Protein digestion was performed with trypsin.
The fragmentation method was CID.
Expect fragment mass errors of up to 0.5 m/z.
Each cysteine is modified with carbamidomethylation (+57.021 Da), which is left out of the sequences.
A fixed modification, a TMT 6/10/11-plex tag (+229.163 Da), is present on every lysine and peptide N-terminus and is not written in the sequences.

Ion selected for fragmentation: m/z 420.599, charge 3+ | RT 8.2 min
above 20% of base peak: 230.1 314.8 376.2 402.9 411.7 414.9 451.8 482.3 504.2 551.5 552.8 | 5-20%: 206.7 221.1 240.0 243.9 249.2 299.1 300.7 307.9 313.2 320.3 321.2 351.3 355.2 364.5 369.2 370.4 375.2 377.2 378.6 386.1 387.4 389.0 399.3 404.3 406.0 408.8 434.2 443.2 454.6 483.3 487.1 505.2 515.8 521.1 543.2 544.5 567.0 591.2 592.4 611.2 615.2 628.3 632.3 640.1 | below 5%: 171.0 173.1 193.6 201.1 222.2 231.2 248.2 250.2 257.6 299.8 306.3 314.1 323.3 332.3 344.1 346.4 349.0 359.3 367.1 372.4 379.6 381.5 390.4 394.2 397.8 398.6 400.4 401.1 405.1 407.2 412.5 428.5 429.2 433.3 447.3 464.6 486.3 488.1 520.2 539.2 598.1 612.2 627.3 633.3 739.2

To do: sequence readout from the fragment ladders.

The precursor is at m/z 420.599, its charge is 3+, and its neutral mass is 1258.775 Da.

Reading from the C-terminal end, the y series starts at water plus a proton (19.018):
y1 376.2: +357.2 = K(+229.16)
y2 447.3: +71.1 = A
y3 504.2: +56.9 = G
Interval from the last y ion to the full peptide (MH+): 755.6 = residues not identified by this step

With a proton (1.007) as the starting point, the b ladder from the N-terminus reads:
b1 386.1: +385.1 = R with the terminal +229.16
b2 443.2: +57.1 = G
b4 627.3: +184.1 = perhaps A + L/I, or P + S (order unknown)

Joining the ladders at b 627.3 and y 504.2: 129.3 = E

Together the steps give RG(184.1 Da)EGAK, with each open stretch written as its mass.

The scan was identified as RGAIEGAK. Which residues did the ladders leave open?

184.1: AI, 184.121 by calculation
Total: 1258.776 Da calculated, 1258.775 Da from the precursor.

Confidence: fairly high
Ions assigned: {"376.2": "y1", "414.9": "parent-H2O+++", "504.2": "y3", "378.6": "b5++", "487.1": "y3-NH3", "377.2": "y1 iso1", "505.2": "y3 iso1", "443.2": "b2", "386.1": "b1", "488.1": "y3-NH3 iso1", "447.3": "y2", "627.3": "b4"}